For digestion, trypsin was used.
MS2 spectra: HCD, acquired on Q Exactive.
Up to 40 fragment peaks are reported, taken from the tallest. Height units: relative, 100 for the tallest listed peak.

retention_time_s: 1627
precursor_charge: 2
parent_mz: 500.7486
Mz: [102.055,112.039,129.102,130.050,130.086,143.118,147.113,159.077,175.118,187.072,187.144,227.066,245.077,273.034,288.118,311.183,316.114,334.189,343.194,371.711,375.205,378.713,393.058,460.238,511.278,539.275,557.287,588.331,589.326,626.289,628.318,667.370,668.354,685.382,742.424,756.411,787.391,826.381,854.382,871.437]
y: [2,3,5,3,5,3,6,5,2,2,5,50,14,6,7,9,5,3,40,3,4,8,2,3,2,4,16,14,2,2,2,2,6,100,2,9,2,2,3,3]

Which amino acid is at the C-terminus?
K = lysine.

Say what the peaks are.
a1 = 102.055, y1-H2O = 129.102, b1 = 130.050, y1-NH3 = 130.086, y1 = 147.113, internal DA-CO = 159.077, internal DA = 187.072, b2-H2O = 227.066, b2 = 245.077, a3 = 288.118, internal PGR = 311.183, b3 = 316.114, y6(2+) = 343.194, y3 = 375.205, y7(2+) = 378.713, internal PGRPM = 539.275, y5 = 588.331, b6 = 626.289, y6-NH3 = 668.354, y6 = 685.382, b8 = 854.382, y8 = 871.437

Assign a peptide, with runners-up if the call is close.
[+42.0106]-SDAPGRPMK [99%]

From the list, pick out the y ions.
y1, y3, y5, y6, y7 and y8.